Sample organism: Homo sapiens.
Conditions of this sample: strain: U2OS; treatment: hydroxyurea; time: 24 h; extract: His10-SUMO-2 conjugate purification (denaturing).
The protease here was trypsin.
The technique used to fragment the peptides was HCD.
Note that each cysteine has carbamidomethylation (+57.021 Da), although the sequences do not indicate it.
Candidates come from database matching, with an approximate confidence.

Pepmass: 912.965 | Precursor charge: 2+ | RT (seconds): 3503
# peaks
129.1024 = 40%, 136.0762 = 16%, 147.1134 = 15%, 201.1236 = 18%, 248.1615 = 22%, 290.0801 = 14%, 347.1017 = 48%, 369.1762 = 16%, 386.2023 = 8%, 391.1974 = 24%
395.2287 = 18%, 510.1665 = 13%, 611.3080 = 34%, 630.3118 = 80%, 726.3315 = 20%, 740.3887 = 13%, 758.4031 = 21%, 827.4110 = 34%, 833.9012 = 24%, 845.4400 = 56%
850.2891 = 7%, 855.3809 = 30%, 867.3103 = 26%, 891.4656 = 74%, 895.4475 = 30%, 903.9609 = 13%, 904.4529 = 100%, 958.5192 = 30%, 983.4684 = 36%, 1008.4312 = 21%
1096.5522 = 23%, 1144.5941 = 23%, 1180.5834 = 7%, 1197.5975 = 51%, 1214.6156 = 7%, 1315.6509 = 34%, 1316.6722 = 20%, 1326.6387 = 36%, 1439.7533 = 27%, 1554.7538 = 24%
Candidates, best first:
1) (+43.01)-KVDLETLKEDSEFTK: 0.99
Modifications: carbamylation on the N-terminus; Elemental formula: C79H129N19O30; Theoretical neutral mass: 1823.9153 Da; Share of listed intensity explained: 49%; Bonds covered: 13 of 14; Taxon: Homo sapiens; Neutral mass: 1823.915 Da; Residues the ladder does not order: S11-E12
Fragment ions:
mz,ion
129.1024,y1-H2O
147.1134,y1
248.1615,y2
369.1762,b3-NH3
386.2023,b3
395.2287,y3
611.3080,y5
726.3315,y6
827.4110,y14^2+
855.3809,y7
903.9609,parent-H2O^2+
904.4529,parent-NH3^2+
983.4684,y8
1096.5522,y9
1180.5834,y10-NH3
1197.5975,y10
1214.6156,b10
1326.6387,y11
1439.7533,y12
1554.7538,y13